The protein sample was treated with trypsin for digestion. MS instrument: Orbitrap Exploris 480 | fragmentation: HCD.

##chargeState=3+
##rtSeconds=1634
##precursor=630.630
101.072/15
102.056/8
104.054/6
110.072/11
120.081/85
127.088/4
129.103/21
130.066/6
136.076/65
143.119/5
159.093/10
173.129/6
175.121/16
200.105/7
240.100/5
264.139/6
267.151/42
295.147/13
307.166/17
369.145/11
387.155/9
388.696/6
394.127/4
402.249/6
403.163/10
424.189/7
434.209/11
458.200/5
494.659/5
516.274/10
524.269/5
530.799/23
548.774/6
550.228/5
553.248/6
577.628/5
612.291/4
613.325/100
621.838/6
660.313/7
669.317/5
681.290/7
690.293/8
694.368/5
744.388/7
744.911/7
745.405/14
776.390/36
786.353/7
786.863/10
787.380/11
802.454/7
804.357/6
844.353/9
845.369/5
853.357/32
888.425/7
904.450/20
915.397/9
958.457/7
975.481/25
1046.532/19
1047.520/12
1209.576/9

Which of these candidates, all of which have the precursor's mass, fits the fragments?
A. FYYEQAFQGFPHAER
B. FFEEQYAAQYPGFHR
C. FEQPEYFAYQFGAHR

B, i.e. FFEEQYAAQYPGFHR. The b and y ion matches total 1 for A, 16 for B and 2 for C.

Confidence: firm
Assignments: 175.121 y1, 516.274 y4, 613.325 y5, 307.166 y5^2, 776.390 y6, 388.696 y6^2, 904.450 y7, 975.481 y8, 1046.532 y9, 1209.576 y10, 669.317 y11^2, 295.147 b2, 424.189 b3, 681.290 b5, 844.353 b6, 915.397 b7, 958.457 y8-NH3, 267.151 a2, 200.105 internal-AQ, 369.145 internal-EEQ-H2O, 387.155 internal-EEQ, 434.209 internal-QYAA, 101.072 imm Q, 102.056 imm E, 110.072 imm H, 120.081 imm F, 136.076 imm Y